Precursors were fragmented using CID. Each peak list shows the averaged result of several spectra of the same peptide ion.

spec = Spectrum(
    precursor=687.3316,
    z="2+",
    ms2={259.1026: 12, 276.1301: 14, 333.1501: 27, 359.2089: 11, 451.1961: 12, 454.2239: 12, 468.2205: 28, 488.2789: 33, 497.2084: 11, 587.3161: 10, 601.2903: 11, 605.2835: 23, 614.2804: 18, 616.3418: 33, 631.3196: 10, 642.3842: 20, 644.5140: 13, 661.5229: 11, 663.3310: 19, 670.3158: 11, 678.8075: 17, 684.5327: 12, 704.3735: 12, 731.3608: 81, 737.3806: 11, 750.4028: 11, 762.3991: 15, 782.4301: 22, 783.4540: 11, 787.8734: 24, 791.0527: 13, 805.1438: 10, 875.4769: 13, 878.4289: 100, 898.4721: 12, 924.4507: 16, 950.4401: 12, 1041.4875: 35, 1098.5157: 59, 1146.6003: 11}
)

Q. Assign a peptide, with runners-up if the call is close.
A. {"FQGYFN(deam)GAPLMK": "99%"}

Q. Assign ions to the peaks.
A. {"y4": 488.2789, "y6 +GA": 616.3418, "y7 +N(deam)": 731.3608, "y8 +F": 878.4289, "y9 +Y": 1041.4875, "y10 +G": 1098.5157, "b2 +FQ": 276.1301, "b3 +G": 333.1501, "y11-NH3(2+)": 605.2835, "b2-NH3": 259.1026, "parent-NH3(2+)": 678.8075}

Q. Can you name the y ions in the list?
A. y4, y6, y7, y8, y9 and y10.

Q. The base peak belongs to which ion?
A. Ion y8 is the peak at m/z 878.4289: the last 8 residues (FNGAPLMK), charge 1+.

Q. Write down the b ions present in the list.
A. b2 and b3.